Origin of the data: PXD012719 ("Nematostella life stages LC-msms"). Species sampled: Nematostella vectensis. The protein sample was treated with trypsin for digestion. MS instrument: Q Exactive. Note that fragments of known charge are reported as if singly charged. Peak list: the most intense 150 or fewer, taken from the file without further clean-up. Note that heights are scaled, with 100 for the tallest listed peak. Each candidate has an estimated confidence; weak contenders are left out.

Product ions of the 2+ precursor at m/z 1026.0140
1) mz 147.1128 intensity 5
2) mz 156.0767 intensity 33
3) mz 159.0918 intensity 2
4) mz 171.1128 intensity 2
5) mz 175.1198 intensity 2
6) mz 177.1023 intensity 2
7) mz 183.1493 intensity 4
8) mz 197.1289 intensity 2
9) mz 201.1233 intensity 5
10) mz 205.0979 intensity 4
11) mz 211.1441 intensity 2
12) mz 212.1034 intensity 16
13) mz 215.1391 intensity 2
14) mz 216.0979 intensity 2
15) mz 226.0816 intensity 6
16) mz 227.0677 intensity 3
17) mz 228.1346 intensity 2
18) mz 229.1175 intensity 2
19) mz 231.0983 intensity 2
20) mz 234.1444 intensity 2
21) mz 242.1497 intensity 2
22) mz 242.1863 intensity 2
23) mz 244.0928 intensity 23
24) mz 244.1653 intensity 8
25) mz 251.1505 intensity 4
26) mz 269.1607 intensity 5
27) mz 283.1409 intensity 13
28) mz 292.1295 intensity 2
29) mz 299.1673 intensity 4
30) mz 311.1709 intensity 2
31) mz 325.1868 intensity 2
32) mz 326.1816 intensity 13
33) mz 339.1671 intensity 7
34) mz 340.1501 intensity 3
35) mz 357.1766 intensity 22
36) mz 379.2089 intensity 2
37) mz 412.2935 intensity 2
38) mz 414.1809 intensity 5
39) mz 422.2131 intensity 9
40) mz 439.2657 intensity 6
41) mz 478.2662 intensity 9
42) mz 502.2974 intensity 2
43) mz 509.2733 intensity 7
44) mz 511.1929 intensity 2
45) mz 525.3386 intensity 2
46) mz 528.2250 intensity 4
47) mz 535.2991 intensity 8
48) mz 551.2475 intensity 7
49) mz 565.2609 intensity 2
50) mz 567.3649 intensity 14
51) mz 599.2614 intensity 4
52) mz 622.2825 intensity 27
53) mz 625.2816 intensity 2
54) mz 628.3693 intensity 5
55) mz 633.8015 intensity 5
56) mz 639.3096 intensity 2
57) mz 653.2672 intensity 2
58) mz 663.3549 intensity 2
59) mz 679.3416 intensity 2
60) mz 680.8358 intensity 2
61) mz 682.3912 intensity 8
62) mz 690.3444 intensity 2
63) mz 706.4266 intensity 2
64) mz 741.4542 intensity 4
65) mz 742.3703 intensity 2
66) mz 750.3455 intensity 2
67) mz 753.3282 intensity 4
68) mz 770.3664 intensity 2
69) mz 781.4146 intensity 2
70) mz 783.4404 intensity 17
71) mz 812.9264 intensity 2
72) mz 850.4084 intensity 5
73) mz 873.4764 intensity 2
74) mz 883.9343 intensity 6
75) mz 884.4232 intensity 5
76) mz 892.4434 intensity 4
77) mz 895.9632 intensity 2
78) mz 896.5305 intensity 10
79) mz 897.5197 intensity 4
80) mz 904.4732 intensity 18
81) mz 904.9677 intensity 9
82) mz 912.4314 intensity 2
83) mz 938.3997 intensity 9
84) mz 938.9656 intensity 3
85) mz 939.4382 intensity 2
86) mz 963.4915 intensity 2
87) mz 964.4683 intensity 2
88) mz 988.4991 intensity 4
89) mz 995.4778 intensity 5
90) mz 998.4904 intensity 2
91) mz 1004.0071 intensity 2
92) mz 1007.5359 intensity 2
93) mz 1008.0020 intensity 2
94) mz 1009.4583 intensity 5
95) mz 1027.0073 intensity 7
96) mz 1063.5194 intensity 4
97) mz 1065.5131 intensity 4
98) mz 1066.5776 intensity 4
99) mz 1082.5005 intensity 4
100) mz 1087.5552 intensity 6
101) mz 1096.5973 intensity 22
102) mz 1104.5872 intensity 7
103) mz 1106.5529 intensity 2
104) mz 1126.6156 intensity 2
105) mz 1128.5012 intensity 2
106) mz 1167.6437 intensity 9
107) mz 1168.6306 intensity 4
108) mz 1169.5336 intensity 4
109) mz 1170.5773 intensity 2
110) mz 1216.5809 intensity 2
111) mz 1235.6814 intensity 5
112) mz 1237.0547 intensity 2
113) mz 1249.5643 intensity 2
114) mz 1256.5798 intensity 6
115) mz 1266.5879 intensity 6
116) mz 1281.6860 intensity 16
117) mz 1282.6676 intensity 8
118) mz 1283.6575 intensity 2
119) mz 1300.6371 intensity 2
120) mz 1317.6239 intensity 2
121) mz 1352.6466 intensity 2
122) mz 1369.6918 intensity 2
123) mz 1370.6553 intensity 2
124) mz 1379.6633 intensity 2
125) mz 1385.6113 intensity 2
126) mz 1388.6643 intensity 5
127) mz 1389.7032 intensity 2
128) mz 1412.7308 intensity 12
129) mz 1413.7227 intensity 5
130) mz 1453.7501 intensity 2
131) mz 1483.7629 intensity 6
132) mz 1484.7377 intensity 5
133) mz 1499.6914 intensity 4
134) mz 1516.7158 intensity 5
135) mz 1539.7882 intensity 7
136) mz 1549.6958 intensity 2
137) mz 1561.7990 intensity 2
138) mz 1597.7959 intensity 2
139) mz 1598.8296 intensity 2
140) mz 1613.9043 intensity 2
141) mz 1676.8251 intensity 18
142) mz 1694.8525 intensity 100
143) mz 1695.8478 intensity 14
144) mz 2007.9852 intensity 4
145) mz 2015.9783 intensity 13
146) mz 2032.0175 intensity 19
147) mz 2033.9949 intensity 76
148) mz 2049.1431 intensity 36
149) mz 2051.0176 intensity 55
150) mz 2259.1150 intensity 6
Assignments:
y1 +H 156.0767
y2 +L 269.1607
y3 +G 326.1816
y4 +L 439.2657
y5 +K 567.3649
y6 +D 682.3912
y7 +T 783.4404
y8 +I 896.5305
y10 +AE 1096.5973
y11 +A 1167.6437
y12 +N 1281.6860
y13 +M 1412.7308
y14 +A 1483.7629
y15 +N 1597.7959
y16 +P 1694.8525
y17^2 +L 904.4732
b2 +QD 244.0928
b3 +L 357.1766
b6 +PNA 639.3096
y2-18 251.1505
y16-18 1676.8251
y17-17^2 895.9632
b2-18 226.0816
b2-17 227.0677
b3-18 339.1671
b3-17 340.1501
b5-17 551.2475
b6-17 622.2825
b7-17 753.3282
b9-17 938.3997
a2 216.0979
p 2051.0176
LG internal 171.1128
LP-28 internal 183.1493
IT-18 internal 197.1289
DL-28 internal 201.1233
LP internal 211.1441
PN internal 212.1034
IT internal 215.1391
DL internal 229.1175
KL internal 242.1863
PNA internal 283.1409
LPN internal 325.1868
KLGL internal 412.2935
PNAM internal 414.1809
PNAMN internal 528.2250
PNAMNA internal 599.2614
y17^2 13C 904.9677
y13 13C 1413.7227
y16 13C 1695.8478
Shortlist:
1. QDLPNAMNAAEITDKLGLH, firm, 99%
Modified residues: none; Calculated monoisotopic mass: 2050.0153 Da; Share of listed intensity explained: 55%; Cleavages seen: 16 of 18; Source protein: ADP-ribosylation factor (NEMVEDRAFT_v1g242285, A7S214); Protein positions: 128-146; Neutral mass: 2050.013 Da